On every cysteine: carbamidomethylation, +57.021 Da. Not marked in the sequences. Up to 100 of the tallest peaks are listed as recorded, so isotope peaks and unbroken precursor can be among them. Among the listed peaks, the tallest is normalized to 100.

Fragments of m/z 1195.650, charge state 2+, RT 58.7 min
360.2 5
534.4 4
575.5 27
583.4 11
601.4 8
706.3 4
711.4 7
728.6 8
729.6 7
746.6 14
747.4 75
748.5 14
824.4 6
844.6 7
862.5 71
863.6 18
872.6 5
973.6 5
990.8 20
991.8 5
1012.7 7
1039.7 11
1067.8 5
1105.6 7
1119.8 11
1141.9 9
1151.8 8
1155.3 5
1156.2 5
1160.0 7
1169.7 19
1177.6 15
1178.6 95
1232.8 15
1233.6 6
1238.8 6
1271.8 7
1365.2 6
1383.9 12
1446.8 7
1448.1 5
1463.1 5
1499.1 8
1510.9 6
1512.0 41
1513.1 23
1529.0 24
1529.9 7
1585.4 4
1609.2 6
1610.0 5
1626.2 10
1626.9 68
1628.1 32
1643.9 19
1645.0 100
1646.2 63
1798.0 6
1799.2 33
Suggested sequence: QVASMTKPTTIIEKN[Deamidated]GDTITIK, fairly confident
Molecular formula: C103H180N26O36S; Intensity explained: 67%; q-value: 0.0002; Source protein: Fatty acid-binding protein, heart (Fabp3, P11404); Measured neutral mass: 2389.285 Da; Order not fixed by the main ion series: Q1-K7, P8-T9, T10-I11, G16-D17, T18-K22
Assigned peaks: 575.5 y5, 747.4 y7, 862.5 y8, 990.8 y9, 1119.8 y10, 1232.8 y11, 1446.8 y13, 1645.0 y15, 746.6 b7, 1271.8 b12, 1529.0 b14, 1643.9 b15, 844.6 y8-H2O, 973.6 y9-NH3, 601.4 b6-NH3, 728.6 b7-H2O, 1383.9 b13-NH3, 1510.9 b14-H2O, 1512.0 b14-NH3, 1626.9 b15-NH3, 1798.0 b17-H2O, 748.5 y7 13C, 863.6 y8 13C, 991.8 y9 13C, 1513.1 b14-NH3 13C, 1628.1 b15-NH3 13C, 1646.2 y15 13C

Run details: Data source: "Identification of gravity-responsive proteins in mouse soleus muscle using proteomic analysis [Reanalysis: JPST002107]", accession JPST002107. The origin of the sample is Mus musculus. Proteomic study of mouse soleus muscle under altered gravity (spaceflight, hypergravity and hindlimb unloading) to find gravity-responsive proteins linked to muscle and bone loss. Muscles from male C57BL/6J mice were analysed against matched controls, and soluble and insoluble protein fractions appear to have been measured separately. The sample: strain: C57BL/6J; material: soleus muscle; treatment: spaceflight. The digest was prepared with trypsin. Mass spectrometer used: LTQ Orbitrap Elite. The fragment scans are low resolution (about ±0.5 m/z).